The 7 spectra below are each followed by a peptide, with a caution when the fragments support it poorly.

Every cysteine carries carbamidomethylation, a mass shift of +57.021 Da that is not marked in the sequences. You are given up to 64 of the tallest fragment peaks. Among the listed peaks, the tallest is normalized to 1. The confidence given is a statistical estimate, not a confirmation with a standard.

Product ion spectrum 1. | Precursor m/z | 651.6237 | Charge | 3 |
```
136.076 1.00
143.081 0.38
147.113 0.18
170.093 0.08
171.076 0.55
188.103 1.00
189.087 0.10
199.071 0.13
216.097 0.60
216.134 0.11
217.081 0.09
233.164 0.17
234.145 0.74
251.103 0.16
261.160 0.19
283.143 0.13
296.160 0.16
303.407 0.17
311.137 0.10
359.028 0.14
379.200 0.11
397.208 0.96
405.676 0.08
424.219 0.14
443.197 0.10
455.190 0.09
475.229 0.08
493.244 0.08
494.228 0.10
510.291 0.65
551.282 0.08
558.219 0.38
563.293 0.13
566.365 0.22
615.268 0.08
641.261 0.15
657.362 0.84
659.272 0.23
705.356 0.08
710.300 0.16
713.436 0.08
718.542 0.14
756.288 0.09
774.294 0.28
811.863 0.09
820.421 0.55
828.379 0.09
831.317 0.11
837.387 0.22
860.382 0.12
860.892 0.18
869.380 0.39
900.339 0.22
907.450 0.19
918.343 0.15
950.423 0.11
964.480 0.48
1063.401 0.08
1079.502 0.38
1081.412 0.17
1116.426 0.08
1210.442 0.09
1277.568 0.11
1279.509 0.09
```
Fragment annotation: 147.11 y1 +K | 234.15 y2 +S | 397.21 y3 +Y | 510.29 y4 +L | 657.36 y5 +F | 820.42 y6 +Y | 907.45 y7 +S | 964.48 y8 +G | 1079.50 y9 +D | 869.38 y15++ | 216.10 b2 +NT | 216.13 y2-H2O | 379.20 y3-H2O | 1277.57 y11-H2O | 837.39 y15-CH4SO++ | 860.38 y15-H2O++ | 199.07 b2-NH3 | 493.24 b5-H2O | 494.23 b5-NH3 | 641.26 b6-NH3 | 756.29 b7-NH3 | 188.10 a2 | 189.09 internal DT-CO | 217.08 internal DT | 233.16 internal FL-CO | 251.10 internal SY | 261.16 internal FL | 283.14 internal YF-CO | 296.16 internal TPP | 311.14 internal YF | 424.22 internal YFL | 443.20 internal PPTM[Oxidation] | 455.19 internal GSYF | 558.22 internal PPTM[Oxidation]D | 659.27 internal PPTM[Oxidation]DT | 136.08 Y immonium | 860.89 y15-H2O++ M+1
Best candidate: NTPPTM[Oxidation]DTDGSYFLYSK
Assignment confidence: 98%
Modified residues: oxidation on M6; Formula: C86H125N19O31S

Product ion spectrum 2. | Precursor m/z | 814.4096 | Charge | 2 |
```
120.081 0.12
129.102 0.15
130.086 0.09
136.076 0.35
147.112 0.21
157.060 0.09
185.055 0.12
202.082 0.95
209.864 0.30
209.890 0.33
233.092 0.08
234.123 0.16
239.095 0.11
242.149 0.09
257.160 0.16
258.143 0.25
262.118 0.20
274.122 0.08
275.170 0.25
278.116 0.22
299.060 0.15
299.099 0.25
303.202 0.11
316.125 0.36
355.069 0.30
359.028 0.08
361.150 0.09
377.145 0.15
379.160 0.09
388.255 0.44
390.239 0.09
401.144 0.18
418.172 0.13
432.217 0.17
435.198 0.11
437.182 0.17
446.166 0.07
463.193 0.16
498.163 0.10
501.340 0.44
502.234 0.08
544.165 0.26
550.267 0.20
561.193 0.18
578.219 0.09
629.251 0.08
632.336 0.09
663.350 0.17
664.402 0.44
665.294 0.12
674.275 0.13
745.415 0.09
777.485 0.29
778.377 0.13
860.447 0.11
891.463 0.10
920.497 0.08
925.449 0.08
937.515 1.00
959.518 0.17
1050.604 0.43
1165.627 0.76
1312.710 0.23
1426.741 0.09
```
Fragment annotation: 147.11 y1 +K | 275.17 y2 +Q | 388.26 y3 +L | 501.34 y4 +L | 664.40 y5 +Y | 777.49 y6 +L | 937.52 y7 +C | 1050.60 y8 +I | 1165.63 y9 +D | 1426.74 y11 +NF | 202.08 b2 +SN | 316.13 b3 +N | 463.19 b4 +F | 578.22 b5 +D | 129.10 y1-H2O | 130.09 y1-NH3 | 257.16 y2-H2O | 258.14 y2-NH3 | 920.50 y7-NH3 | 185.06 b2-NH3 | 299.10 b3-NH3 | 446.17 b4-NH3 | 561.19 b5-NH3 | 674.28 b6-NH3 | 435.20 a4 | 234.12 internal NF-CO | 242.15 internal LQ | 262.12 internal NF | 274.12 internal IC | 377.15 internal NFD | 390.24 internal LYL | 437.18 internal CLY | 502.23 internal DICL | 550.27 internal ICLY | 120.08 F immonium | 136.08 Y immonium
Best candidate: SNNFDICLYLLQK
Assignment confidence: 99%
Modified residues: only the fixed ones; Formula: C73H114N18O22S

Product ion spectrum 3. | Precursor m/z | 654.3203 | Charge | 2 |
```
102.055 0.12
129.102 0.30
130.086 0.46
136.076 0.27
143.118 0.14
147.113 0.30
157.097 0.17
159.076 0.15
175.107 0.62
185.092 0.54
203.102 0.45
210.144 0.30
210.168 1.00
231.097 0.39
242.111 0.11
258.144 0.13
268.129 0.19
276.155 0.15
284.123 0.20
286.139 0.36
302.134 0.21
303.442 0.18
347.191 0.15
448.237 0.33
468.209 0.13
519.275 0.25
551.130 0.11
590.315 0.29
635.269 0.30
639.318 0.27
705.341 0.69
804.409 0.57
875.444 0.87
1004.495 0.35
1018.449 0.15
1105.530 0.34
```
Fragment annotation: none made
Best candidate: none found

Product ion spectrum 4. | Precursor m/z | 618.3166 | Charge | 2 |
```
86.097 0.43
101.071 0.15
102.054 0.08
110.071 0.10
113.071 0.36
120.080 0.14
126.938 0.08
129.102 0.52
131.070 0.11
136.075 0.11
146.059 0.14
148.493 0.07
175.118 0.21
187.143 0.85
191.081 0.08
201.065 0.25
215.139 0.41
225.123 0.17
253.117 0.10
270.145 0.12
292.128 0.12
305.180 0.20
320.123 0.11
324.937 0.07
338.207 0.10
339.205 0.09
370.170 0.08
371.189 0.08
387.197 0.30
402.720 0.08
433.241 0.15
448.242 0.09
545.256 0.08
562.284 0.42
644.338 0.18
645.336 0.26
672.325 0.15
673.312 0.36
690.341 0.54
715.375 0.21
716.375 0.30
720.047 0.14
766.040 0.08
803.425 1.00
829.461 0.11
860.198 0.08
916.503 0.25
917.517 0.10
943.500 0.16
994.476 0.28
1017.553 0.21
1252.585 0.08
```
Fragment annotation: none made
Best candidate: no confident match

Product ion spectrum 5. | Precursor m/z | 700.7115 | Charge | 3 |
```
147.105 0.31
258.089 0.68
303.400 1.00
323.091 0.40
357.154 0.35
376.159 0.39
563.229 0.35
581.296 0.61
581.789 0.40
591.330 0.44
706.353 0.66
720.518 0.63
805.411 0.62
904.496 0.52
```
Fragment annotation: none made
Best candidate: unknown

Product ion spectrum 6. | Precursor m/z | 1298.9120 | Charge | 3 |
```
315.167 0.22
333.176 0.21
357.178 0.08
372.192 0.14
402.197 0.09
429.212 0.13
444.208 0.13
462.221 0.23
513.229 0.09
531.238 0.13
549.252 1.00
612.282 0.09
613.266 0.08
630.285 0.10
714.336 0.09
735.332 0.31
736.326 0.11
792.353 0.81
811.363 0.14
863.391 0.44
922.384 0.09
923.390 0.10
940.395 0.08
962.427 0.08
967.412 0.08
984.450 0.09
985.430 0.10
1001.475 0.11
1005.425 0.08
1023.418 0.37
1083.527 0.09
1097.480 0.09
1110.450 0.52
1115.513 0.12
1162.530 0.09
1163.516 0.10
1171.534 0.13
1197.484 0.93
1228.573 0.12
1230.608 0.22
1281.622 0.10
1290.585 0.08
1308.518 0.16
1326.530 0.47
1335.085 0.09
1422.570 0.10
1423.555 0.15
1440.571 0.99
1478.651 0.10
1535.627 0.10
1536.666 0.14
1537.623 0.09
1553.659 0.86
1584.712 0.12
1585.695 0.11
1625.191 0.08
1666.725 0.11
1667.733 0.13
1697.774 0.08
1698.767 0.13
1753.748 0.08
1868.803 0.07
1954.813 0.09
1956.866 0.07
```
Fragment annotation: 333.18 y3 +EGK | 462.22 y4 +E | 549.25 y5 +S | 735.33 y6 +W | 792.35 y7 +G | 863.39 y8 +A | 1023.42 y9 +C | 1110.45 y10 +S | 1197.48 y11 +S | 1326.53 y12 +E | 1440.57 y13 +N | 1553.66 y14 +L | 1666.73 y15 +I | 811.36 b7 | 940.40 b8 +E | 1584.71 b14 | 1171.53 b21++ | 315.17 y3-H2O | 444.21 y4-H2O | 531.24 y5-H2O | 1308.52 y12-H2O | 1422.57 y13-H2O | 1423.56 y13-NH3 | 1535.63 y14-H2O | 372.19 b3-H2O | 429.21 b4-H2O | 630.29 b6-H2O | 922.38 b8-H2O | 923.39 b8-NH3 | 962.43 b17-NH3++ | 1162.53 b21-H2O++ | 357.18 internal LNE | 402.20 internal SSNI | 736.33 y6 M+1 | 1585.70 b14 M+1 | 1667.73 y15 M+1
Best candidate: ELFGSNYESSLKNDLNESSNILNESSCAGWSEEGK
Assignment confidence: 99%
Modified residues: only the fixed ones; Formula: C163H248N44O65S

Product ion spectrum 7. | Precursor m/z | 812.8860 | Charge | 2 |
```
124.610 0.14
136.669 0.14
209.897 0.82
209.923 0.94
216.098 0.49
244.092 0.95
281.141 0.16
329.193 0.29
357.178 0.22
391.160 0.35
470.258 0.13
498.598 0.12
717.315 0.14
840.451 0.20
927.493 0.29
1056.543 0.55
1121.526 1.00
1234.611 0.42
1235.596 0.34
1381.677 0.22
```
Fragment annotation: none made
Best candidate: none found

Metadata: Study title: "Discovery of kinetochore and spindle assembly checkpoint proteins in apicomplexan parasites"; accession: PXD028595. Taxonomy: Plasmodium berghei anka. The study seeks kinetochore and spindle assembly checkpoint proteins in apicomplexan parasites, which lack most canonical kinetochore components. Tagged candidate proteins in Plasmodium berghei were immunoprecipitated and their interacting partners identified by LC-MS/MS, leading to nine new apicomplexan kinetochore proteins. Which instrument? Q Exactive HF.